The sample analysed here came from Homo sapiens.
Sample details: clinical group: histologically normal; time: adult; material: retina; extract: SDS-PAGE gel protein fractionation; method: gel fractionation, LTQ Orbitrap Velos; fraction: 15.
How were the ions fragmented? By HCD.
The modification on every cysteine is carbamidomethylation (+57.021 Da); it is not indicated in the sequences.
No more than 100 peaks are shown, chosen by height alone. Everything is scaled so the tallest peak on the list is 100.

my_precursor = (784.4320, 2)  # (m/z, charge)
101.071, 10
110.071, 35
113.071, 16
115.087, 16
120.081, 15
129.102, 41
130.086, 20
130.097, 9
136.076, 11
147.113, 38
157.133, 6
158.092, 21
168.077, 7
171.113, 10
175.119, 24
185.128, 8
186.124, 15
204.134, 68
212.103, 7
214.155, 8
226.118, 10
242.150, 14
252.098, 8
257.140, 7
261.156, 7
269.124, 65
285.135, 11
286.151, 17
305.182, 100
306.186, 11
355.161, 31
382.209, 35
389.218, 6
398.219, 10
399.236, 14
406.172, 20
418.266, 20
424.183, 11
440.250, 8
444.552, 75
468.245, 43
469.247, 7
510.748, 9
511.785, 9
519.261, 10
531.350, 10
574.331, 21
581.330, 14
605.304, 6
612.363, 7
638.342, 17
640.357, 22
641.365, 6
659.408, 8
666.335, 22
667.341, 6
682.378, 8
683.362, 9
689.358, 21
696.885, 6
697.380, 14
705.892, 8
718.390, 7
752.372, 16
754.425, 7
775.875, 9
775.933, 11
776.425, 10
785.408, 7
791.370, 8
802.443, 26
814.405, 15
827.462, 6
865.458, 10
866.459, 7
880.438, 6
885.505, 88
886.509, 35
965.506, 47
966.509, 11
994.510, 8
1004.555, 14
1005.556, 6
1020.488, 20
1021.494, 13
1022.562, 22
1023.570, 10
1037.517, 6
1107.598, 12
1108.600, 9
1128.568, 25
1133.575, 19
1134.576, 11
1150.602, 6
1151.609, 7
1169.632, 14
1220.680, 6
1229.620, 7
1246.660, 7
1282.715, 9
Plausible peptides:
#1 R(+0.98)QIFHPEQLITGK [65%]
#2 RQ(+0.98)LFHPEQLITGK [25%]
#3 RQ(+0.98)IFHPEQLITGK [10%]
Precursor neutral mass: 1566.849 Da
Matched peaks for the leading candidate:
101.071  immonium Q
110.071  immonium H
120.081  immonium F
129.102  y1-H2O
130.086  y1-NH3
130.097  a1
147.113  y1
186.124  y2-H2O
204.134  y2
214.155  internal-QI-CO
242.150  internal-QI
257.140  internal-FH-CO
269.124  b2-NH3
285.135  internal-FH
286.151  b2
305.182  y3
306.186  y3 isotope
355.161  internal-PEQ
382.209  b3-NH3
389.218  internal-QIF
398.219  internal-IFH
399.236  b3
418.266  y4
468.245  internal-PEQL
469.247  internal-PEQL isotope
510.748  b8-NH3++
511.785  y9++
519.261  b8++
531.350  y5
581.330  internal-PEQLI
659.408  y6
666.335  b5-NH3
667.341  b5-NH3 isotope
682.378  internal-PEQLIT
683.362  b5
696.885  y12-H2O++
697.380  y12-NH3++
705.892  y12++
885.505  y8
886.509  y8 isotope
1004.555  y9-H2O
1005.556  y9-H2O isotope
1020.488  b8-NH3
1021.494  b8-NH3 isotope
1022.562  y9
1023.570  y9 isotope
1037.517  b8
1133.575  b9-NH3
1134.576  b9-NH3 isotope
1150.602  b9
1151.609  b9 isotope
1169.632  y10
1246.660  b10-NH3
1282.715  y11